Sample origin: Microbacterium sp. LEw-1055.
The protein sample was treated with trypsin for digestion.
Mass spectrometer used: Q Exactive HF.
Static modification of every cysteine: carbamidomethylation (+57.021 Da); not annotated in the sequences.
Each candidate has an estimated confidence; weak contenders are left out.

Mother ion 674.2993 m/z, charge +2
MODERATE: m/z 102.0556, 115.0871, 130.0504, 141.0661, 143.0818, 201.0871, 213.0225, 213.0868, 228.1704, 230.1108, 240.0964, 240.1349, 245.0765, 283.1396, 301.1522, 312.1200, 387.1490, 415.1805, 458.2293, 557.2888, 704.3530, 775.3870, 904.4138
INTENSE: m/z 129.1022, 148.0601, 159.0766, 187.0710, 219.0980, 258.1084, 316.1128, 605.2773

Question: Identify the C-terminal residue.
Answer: Glutamate [E].

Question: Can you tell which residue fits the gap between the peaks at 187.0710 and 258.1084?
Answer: Peak-to-peak difference 71.0374; matches alanine (A), residue mass 71.0371.

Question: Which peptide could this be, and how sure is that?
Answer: ADAADEAVKEEAE
Estimated probability: 99%

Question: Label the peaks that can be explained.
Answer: 102.0556 immonium E | 115.0871 int(AA-CO) | 130.0504 y1-H2O | 143.0818 int(AA) | 148.0601 y1 | 159.0766 a2 | 187.0710 b2 | 201.0871 y2-H2O | 219.0980 y2 | 228.1704 int(VK) | 230.1108 a3 | 240.0964 b3-H2O | 245.0765 int(DE) | 258.1084 b3 | 316.1128 int(ADE) | 387.1490 int(AADE) | 415.1805 int(DEAV) | 605.2773 y5 | 704.3530 y6 | 775.3870 y7 | 904.4138 y8